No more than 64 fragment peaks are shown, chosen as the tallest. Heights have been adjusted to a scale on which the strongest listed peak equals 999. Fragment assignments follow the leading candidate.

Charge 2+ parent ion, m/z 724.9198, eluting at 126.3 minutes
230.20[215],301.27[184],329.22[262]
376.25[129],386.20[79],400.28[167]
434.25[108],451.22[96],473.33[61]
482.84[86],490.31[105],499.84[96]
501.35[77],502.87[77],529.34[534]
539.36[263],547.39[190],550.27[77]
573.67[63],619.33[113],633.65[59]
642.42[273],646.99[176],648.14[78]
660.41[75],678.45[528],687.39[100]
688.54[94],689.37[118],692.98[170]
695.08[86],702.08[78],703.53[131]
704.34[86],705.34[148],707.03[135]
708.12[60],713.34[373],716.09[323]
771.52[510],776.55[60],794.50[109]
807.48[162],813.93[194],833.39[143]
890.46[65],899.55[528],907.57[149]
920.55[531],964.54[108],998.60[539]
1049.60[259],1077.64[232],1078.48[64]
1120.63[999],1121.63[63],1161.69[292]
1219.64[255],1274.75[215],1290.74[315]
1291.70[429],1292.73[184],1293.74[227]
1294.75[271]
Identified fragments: y3 +YIR 451.22, y4 +V 550.27, y5 +Q 678.45, y6 +E 807.48, y7 +L 920.55, y8 +Q(deam) 1049.60, y9 +A 1120.63, b1 +(tmt)-V 329.22, b2 +A 400.28, b3 +Q(deam) 529.34, b4 +L 642.42, b5 +E 771.52, b6 +Q 899.55, b7 +V 998.60, b8 +Y 1161.69, b9 +I 1274.75, y3-NH3 434.25, y5-H2O 660.41, a1 301.27, a3 501.35, parent-H2O^2 716.09, y9 M+1 1121.63
Putative IDs:
  (tmt)-VAQ(deam)LEQVYIR (99%)
Mods: a TMT 6/10/11-plex tag on the N-terminus and deamidation on Q3
Error: +0.9 ppm
Intensity explained: 52%
Source protein: Small nuclear ribonucleoprotein Sm D3 (SNRPD3, P62318)
Location: 55-64
Order taken from the database: none

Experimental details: The sample was prepared from Homo sapiens. Sample details: run type: fraction series; strain: Jurkat; material: cells; health: T-cell acute lymphoblastic leukemia cell line; time: 4 hours; tmt channels: vehicle (DMSO) x3, ALV1 1 µM, ALV2 1 µM; fraction: 7. Protease: trypsin. Acquisition details: instrument Orbitrap Fusion Lumos, fragmentation CID. Fragment tolerance: 0.5 m/z.